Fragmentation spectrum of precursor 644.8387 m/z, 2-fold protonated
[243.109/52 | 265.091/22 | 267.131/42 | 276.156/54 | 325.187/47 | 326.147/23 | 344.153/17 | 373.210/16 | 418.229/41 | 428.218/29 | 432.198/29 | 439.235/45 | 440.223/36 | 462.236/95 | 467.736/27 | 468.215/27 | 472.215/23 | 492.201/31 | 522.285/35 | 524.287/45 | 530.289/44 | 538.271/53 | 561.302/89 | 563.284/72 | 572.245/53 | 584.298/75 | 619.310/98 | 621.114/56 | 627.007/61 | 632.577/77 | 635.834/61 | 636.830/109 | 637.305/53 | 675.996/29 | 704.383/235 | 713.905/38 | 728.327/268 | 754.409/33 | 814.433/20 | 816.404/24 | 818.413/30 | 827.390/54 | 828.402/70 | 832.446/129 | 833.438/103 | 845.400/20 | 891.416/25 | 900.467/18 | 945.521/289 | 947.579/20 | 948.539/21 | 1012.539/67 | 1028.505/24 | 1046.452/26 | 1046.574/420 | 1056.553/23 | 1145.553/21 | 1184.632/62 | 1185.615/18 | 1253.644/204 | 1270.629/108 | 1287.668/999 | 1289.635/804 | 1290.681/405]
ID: NQTLQK(+86.04)DVEK
Confidence: high, 85%
Also possible: NQTLQKDVEK(+86.04) [very low, 5%]
Localization is not certain.
Calculated mass: 1287.6670 Da
Error: -3.3 ppm
Bond coverage: 5 of 9
Assigned peaks under the best match: 276.156 = y2 +EK, 704.383 = y5 +K(+86.04)DV, 832.446 = y6 +Q, 945.521 = y7 +L, 1046.574 = y8 +T, 243.109 = b2 +NQ, 344.153 = b3 +T, 814.433 = y6-H2O, 326.147 = b3-H2O, 439.235 = b4-H2O, 563.284 = b9-NH3++, 635.834 = precursor-H2O++

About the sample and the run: Organism(s): Mus musculus. Recorded for this sample: material: kidney. The proteins underwent trypsin digestion. Acquisition instrument: timsTOF Pro. Fragment m/z values are singly charged equivalents where a charge could be assigned, and as recorded otherwise.